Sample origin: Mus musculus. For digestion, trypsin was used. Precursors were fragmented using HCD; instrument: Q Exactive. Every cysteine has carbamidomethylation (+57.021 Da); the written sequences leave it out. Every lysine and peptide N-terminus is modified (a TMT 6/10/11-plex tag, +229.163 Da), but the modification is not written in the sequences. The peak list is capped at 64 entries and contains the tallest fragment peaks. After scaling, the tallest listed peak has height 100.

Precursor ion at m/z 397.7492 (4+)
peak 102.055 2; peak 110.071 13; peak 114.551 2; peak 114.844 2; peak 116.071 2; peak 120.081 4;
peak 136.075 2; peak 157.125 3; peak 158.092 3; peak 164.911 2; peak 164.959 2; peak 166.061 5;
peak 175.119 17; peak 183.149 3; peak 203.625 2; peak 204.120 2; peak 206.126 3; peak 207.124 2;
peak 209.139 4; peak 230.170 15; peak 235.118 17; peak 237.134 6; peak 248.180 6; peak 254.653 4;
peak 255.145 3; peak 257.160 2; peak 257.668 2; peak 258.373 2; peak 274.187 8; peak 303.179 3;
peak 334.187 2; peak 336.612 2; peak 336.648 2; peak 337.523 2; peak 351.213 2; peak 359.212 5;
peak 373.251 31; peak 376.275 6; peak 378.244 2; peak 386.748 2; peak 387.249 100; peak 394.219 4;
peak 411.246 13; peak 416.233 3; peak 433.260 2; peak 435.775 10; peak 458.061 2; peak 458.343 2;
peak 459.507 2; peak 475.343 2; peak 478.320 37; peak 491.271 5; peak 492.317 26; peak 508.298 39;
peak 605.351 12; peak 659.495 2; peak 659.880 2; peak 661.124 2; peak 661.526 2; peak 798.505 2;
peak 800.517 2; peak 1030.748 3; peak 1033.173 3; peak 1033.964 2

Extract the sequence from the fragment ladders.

The precursor m/z of 397.7492 at charge 4+ translates to a neutral mass of 1586.968 Da.

The y ions, taken from the C-terminus, build up from water plus a proton (19.018):
y1 175.119: +156.101 = R
y2 274.187: +99.068 = V
y3 411.246: +137.059 = H
y4 508.298: +97.052 = P
y5 605.351: +97.053 = P
From the last y ion to the intact peptide (MH+): 982.62 = unidentified residues

b series from the N-terminal end, starting value H+ (1.007):
b1 359.212: +358.205 = E with the terminal +229.16
b2 416.233: +57.021 = G

From b 416.233, y 605.351 and the neutral mass: 567.40 = unidentified residues

Combined: EG[567.40]PPHVR. These steps give only the mass of each gap.

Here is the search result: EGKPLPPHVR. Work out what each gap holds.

567.40: K[TMT6plex]PL, 567.395 by calculation
Peptide mass: 1586.966 Da (calculated).

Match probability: 0.99
Fragment annotation:
mz,ion
175.119,y1
274.187,y2
411.246,y3
206.126,y3^2
508.298,y4
254.653,y4^2
605.351,y5
303.179,y5^2
359.212,b1
416.233,b2
387.249,b3^2
435.775,b4^2
492.317,b5^2
158.092,y1-NH3
257.160,y2-NH3
394.219,y3-NH3
491.271,y4-NH3
378.244,b3-H2O^2
207.124,internal PH-CO
209.139,internal HV-CO
235.118,internal PH
237.134,internal HV
334.187,internal PHV
102.055,imm. E
110.071,imm. H
230.170,cleaved tag